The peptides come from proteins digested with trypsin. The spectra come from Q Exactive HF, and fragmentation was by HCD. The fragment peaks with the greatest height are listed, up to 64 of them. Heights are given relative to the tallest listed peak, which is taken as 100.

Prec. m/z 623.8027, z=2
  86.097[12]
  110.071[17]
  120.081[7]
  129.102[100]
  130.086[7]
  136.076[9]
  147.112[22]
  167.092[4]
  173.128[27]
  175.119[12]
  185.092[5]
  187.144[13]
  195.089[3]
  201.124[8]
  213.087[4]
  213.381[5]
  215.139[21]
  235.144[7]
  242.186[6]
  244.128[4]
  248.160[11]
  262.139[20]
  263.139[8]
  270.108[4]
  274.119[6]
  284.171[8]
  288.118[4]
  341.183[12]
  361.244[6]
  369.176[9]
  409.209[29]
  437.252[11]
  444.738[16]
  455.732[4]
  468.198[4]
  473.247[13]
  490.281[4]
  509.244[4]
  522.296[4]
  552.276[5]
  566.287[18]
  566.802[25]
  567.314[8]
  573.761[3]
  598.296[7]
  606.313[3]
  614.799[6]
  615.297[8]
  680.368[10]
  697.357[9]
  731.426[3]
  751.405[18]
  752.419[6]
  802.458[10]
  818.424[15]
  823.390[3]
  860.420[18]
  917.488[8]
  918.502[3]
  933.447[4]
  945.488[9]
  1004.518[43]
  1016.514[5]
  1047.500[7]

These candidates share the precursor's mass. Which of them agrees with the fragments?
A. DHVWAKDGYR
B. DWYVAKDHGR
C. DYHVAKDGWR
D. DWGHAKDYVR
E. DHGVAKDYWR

Selected: D, DWGHAKDYVR. Matched b and y ions: 2 for A, 4 for B, 2 for C, 9 for D and 2 for E.

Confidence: secure
Peak identities: 110.07: imm(H), 136.08: imm(Y), 175.12: y1, 274.12: a2, 437.25: y3, 444.74: y7^2, 473.25: y8^2, 552.28: y4, 566.29: y9^2, 614.80: parent-18^2, 615.30: parent-18^2 iso1, 680.37: y5, 751.41: y6, 945.49: y8